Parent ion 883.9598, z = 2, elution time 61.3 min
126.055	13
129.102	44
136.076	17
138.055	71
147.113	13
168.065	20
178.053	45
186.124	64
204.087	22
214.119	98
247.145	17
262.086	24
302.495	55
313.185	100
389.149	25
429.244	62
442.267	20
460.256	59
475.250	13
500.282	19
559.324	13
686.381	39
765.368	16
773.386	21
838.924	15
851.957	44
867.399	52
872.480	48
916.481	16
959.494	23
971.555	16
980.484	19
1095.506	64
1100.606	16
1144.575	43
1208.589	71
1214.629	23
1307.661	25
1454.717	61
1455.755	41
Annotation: 147.11 is y1 | 867.40 is y8 | 980.48 is y9 | 1095.51 is y10 | 1208.59 is y11 | 1307.66 is y12 | 1454.72 is y13 | 214.12 is b2 | 313.19 is b3 | 460.26 is b4 | 559.32 is b5 | 129.10 is y1-H2O | 916.48 is y9-CH4SO | 186.12 is a2 | 851.96 is parent-CH4SO++ | 247.15 is int(VF)
Putative peptide: NVVFVIDISGSM[Oxidation]RGQ[Deamidated]K
Probability correct: 80%
Other possibilities: NVVFVIDISGSM[Oxidation]R[Deamidated]GQK (confidence 10%)
Taxon: Homo sapiens

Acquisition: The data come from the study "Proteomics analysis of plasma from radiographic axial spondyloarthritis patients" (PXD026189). The sample material stems from Homo sapiens. Plasma proteomics of biologic-naive axial spondyloarthritis patients before and during treatment with the TNF inhibitor adalimumab, sampled at baseline, day 3-5, week 2 and week 14. Patients were classified as responders or non-responders by ASAS20 at week 14 to find markers of treatment effect and response. Conditions of this sample: material: depleted plasma; treatment: adalimumab; clinical group: axial spondyloarthritis, responder. Protein digestion was performed with trypsin. For these measurements the instrument was Q Exactive HF.